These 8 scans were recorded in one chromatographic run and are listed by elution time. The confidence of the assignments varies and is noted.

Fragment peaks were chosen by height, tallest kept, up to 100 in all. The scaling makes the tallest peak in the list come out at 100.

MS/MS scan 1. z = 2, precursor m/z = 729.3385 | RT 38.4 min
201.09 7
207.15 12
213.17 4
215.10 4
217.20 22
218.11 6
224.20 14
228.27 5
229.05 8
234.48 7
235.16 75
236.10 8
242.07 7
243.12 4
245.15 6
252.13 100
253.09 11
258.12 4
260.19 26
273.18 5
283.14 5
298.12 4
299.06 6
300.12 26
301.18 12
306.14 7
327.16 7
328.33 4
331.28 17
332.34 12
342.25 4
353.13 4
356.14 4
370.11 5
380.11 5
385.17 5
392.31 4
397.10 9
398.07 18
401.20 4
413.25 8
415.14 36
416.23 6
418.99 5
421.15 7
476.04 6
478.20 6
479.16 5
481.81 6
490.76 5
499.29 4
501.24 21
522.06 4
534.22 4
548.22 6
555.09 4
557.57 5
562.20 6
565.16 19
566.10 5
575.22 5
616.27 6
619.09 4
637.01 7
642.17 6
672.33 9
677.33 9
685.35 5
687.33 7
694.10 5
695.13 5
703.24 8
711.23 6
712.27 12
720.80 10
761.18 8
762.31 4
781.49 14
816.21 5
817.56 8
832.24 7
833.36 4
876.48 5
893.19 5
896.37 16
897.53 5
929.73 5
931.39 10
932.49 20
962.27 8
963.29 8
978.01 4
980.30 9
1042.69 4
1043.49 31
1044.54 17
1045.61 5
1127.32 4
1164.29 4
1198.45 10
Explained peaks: y2 +LK = 260.19; y3 +A = 331.28; y4 +F = 478.20; y7 +TDS = 781.49; y8 +D = 896.37; y9 +F = 1043.49; y11++ +HY = 672.33; b2 +NH = 252.13; b3 +Y = 415.14; b4 +F = 562.20; b5 +D = 677.33; b8 +TDS = 980.30; b10 +FA = 1198.45; b2-NH3 = 235.16; b3-H2O = 397.10; b3-NH3 = 398.07; b6-NH3 = 761.18; b8-H2O = 962.27; b8-NH3 = 963.29; a2 = 224.20; a4 = 534.22; b3 13C = 416.23; b6-NH3 13C = 762.31; y8 13C = 897.53; y9 13C = 1044.54
Sequences that fit:
1. NHYFDTDSFALK (0.99)

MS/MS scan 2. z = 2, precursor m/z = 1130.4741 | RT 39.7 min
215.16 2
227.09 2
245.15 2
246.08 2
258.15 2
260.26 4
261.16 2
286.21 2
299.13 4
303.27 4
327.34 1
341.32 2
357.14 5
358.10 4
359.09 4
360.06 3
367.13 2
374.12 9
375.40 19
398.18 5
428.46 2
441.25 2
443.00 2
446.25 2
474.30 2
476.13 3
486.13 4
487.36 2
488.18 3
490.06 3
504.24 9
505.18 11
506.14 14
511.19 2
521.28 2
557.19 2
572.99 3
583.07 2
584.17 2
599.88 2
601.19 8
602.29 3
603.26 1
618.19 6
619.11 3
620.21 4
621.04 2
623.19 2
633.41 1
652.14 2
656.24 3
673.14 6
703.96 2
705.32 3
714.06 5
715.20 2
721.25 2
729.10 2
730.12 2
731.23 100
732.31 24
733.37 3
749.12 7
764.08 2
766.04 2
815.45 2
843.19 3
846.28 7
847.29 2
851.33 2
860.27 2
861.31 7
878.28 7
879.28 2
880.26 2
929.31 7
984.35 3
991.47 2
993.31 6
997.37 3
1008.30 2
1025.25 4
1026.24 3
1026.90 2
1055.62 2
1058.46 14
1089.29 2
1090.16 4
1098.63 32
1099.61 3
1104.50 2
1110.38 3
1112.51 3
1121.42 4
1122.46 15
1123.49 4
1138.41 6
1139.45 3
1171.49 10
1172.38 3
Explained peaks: y3 +AQR = 374.12; y4 +M = 505.18; y7 +DPE = 846.28; y8 +M[+15.9949] = 993.31; y9 +E = 1122.46; b4 = 504.24; b5 +N = 618.19; b7 +ME = 878.28; b8 +F = 1025.25; b9 +L = 1138.41; y4-NH3 = 488.18; b4-H2O = 486.13; b5-NH3 = 601.19; b7-H2O = 860.27; b7-NH3 = 861.31; a4 = 476.13; a6 = 721.25; a8 = 997.37; a9 = 1110.38; y6 or b6-H2O = 731.23; b5-NH3 13C = 602.29; y7 13C = 847.29; b7 13C = 879.28; b8 13C = 1026.24; y9 13C = 1123.49; b9 13C = 1139.45
Sequences that fit:
1. KMDENMEFLEM[+15.9949]DPEMAQR (0.99)

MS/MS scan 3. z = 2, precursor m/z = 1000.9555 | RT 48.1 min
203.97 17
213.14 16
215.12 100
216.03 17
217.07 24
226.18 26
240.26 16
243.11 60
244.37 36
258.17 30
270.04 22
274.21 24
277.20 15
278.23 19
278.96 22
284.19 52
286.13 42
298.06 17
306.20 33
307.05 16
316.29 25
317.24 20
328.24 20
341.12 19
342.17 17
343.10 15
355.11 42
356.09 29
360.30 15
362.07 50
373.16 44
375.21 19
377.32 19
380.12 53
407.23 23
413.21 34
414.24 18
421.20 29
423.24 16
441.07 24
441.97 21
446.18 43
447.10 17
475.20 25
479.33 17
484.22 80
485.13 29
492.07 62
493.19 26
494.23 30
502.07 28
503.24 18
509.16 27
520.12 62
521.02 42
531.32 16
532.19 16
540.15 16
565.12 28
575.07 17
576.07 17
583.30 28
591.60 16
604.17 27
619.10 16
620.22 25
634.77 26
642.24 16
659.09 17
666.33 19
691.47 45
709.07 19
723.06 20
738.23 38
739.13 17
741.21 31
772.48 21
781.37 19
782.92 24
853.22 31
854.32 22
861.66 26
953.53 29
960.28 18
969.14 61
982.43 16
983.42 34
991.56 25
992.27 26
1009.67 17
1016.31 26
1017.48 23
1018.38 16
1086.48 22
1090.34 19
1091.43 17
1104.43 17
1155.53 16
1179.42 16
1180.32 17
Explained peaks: y3 +LDK = 375.21; y4 +A = 446.18; y5 +E = 575.07; y6 +Y = 738.23; y7 +D = 853.22; y8 +Y = 1016.31; y9 +Y = 1179.42; y12++ +TIS = 741.21; b2 +EL = 243.11; b5-H2O = 604.17; a2 = 215.12; y4 13C = 447.10; y6 13C = 739.13; y7 13C = 854.32
Sequences that fit:
1. ELYDTISYYDYEALDK (0.99)

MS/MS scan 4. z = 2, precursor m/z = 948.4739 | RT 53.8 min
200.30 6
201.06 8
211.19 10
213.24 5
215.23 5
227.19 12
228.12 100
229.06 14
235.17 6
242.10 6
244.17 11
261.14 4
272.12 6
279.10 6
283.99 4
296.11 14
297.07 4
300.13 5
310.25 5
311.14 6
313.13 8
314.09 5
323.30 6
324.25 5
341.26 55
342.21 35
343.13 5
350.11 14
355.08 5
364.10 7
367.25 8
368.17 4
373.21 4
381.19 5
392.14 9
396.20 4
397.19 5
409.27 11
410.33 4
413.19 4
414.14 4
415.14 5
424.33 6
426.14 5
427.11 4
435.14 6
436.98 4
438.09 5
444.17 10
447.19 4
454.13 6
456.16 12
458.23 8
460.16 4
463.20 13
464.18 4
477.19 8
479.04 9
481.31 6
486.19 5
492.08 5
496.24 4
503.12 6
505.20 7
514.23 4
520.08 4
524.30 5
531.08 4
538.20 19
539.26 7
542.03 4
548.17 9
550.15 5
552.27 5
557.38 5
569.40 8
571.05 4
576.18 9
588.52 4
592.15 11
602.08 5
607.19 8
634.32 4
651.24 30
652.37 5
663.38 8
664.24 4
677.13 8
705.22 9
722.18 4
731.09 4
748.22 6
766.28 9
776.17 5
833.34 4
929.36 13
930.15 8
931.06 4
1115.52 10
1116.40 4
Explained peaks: y2 +YK = 310.25; y3 +G = 367.25; y4 +N = 481.31; y5 +G = 538.20; y6 +L = 651.24; y7 +D = 766.28; y8 +Y = 929.36; y10 +SV = 1115.52; b2 +IN = 228.12; b3 +L = 341.26; b4 +L = 454.13; b5 +D = 569.40; y3-NH3 = 350.11; y4-H2O = 463.20; y6-NH3 = 634.32; b2-NH3 = 211.19; b3-H2O = 323.30; b5-NH3 = 552.27; a3 = 313.13; y5 13C = 539.26; y6 13C = 652.37; y10 13C = 1116.40
Sequences that fit:
1. INLLDPDSVYDLGNGYK (0.99)

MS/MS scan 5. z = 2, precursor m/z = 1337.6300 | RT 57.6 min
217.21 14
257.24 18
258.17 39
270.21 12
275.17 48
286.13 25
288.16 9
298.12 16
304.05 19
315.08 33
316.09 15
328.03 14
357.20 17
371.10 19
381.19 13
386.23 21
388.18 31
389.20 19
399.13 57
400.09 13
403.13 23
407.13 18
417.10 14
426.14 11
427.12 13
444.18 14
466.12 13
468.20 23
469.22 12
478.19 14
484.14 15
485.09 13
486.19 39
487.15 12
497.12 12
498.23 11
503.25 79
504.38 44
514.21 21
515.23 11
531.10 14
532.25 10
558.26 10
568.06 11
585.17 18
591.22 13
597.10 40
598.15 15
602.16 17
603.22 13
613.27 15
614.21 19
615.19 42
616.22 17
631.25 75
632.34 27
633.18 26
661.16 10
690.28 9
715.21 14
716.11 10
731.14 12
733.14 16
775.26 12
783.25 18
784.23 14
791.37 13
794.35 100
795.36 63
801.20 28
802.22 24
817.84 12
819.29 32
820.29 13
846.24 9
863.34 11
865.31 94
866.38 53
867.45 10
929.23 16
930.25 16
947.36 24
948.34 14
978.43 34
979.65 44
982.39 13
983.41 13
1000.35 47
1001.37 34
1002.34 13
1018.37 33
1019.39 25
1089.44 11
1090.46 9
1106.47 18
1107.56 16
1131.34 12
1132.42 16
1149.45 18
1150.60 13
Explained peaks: y2 +QK = 275.17; y3 +I = 388.18; y4 +D = 503.25; y5 +Q = 631.25; y6 +Y = 794.35; y7 +A = 865.31; y8 +L = 978.43; y9 +Q = 1106.47; b3 +ESS = 304.05; b4 +L = 417.10; b6 +SE = 633.18; b7 +W = 819.29; b8 +Q = 947.36; b9 +A = 1018.37; b10 +M = 1149.45; y5-H2O = 613.27; y5-NH3 = 614.21; y9-NH3 = 1089.44; b3-H2O = 286.13; b4-H2O = 399.13; b5-H2O = 486.19; b6-H2O = 615.19; b7-H2O = 801.20; b8-H2O = 929.23; b9-H2O = 1000.35; b10-H2O = 1131.34; b10-NH3 = 1132.42; b4-H2O 13C = 400.09; b5-H2O 13C = 487.15; b6-H2O 13C = 616.22; y5 13C = 632.34; y6 13C = 795.36; b7 13C = 820.29; y7 13C = 866.38; b8 13C = 948.34; b9-H2O 13C = 1001.37; b9 13C = 1019.39; y9-NH3 13C = 1090.46; y9 13C = 1107.56; b10 13C = 1150.60
Sequences that fit:
1. ESSLSEWQAMFSANQLAYQDIQK (0.99)

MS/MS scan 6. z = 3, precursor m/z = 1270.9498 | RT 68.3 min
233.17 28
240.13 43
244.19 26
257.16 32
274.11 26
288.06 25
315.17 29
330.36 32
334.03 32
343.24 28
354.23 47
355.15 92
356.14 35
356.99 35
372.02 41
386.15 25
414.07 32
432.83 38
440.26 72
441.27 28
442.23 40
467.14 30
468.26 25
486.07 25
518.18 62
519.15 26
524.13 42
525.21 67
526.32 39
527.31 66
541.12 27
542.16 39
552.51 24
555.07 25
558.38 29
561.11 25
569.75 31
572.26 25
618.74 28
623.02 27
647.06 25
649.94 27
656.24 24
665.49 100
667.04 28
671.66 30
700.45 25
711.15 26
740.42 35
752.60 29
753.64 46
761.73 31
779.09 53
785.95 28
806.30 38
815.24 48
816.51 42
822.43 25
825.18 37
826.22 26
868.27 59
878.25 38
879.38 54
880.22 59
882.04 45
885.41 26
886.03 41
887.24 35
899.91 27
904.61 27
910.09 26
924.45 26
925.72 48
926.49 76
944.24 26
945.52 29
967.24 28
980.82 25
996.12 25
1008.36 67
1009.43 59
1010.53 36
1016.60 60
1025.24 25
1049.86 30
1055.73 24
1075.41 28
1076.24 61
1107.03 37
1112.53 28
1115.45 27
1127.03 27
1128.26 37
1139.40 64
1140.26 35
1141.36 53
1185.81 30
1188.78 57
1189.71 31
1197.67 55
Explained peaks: y17+++ = 656.24; y19++ +GS = 1055.73; b2 +QD = 244.19; b10 = 1115.45; b17++ = 880.22; b19++ or b27+++ = 980.82
Sequences that fit:
1. QDLMIQGQNSFASPLAGSNDPKVIHQYC[+57.0215]GPTPPDK (0.45)
2. MEEKYNLTSVLMAMGITDVFSSSANLSGISSAESLK (0.05)
Another sequence also explains some of the peaks.

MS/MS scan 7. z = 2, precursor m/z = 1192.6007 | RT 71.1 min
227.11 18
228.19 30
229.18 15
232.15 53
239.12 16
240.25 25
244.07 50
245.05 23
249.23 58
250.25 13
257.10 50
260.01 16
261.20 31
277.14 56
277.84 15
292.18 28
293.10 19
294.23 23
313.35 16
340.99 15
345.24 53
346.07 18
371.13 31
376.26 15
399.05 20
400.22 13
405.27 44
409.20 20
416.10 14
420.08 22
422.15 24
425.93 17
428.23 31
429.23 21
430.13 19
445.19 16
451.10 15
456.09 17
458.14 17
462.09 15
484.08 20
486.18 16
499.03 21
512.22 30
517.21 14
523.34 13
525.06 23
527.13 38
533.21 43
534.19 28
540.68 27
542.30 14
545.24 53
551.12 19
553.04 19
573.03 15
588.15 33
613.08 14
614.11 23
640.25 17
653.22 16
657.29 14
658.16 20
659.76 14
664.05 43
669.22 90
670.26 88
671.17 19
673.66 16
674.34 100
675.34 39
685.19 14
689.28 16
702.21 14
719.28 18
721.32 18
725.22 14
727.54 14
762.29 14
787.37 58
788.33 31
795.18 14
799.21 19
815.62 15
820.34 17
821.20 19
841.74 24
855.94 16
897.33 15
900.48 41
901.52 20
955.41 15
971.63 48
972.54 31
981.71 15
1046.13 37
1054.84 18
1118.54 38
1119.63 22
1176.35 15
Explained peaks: y2 +GR = 232.15; y3 +L = 345.24; y4 +I = 458.14; y5 +S = 545.24; y6 +E = 674.34; y7 +I = 787.37; y8 +L = 900.48; y9 +A = 971.63; y10 +F = 1118.54; b2 +LY = 277.14; b3 +Q = 405.27; b4 +Q = 533.21; b5 +M = 664.05; b6 +G = 721.32; b7 +V = 820.34; y6-NH3 = 657.29; a2 = 249.23; y6 13C = 675.34; y7 13C = 788.33; y8 13C = 901.52; y9 13C = 972.54; y10 13C = 1119.63
Sequences that fit:
1. LYQQMGVSDDEFALIESILGR (0.99)

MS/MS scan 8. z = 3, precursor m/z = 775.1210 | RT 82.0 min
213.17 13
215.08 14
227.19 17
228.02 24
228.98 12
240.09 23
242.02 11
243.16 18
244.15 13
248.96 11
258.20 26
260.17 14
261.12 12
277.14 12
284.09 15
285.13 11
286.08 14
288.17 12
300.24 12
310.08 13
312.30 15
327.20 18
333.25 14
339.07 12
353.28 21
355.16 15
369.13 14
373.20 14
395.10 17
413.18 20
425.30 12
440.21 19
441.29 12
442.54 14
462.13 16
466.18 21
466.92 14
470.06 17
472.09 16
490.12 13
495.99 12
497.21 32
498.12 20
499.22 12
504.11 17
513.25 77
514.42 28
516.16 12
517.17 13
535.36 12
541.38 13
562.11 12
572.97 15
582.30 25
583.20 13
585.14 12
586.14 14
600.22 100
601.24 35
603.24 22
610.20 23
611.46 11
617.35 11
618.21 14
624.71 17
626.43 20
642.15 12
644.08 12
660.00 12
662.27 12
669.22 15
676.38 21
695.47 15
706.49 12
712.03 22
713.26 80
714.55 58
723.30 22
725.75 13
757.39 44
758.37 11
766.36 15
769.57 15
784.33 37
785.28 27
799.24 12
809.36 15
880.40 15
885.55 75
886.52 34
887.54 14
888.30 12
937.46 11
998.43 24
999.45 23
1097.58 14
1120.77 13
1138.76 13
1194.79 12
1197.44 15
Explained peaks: y2 +IR = 288.17; y4 +PQ = 513.25; y5 +S = 600.22; y6 +L = 713.26; y7 +A = 784.33; y8 +T = 885.55; y9 +I = 998.43; b4 = 355.16; b6 +AA = 497.21; b7 +L = 610.20; b8 +I = 723.30; b12++ = 541.38; y4 13C = 514.42; y5 13C = 601.24; y8 13C = 886.52
Sequences that fit:
1. GISPAALIIGSTMLITALSPQIR (0.99)

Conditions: The sample material stems from Bacillus subtilis subsp. subtilis NCIB 3610 = ATCC 6051 = DSM 10. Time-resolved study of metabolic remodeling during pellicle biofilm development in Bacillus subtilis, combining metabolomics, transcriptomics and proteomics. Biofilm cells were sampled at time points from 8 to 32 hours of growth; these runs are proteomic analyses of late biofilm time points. Sample details: strain: NCIB 3610; material: pellicle biofilm cells; time: 32 h. Digestion enzyme: trypsin. How were the ions fragmented? By HCD. Expect fragment mass errors of up to 0.5 m/z.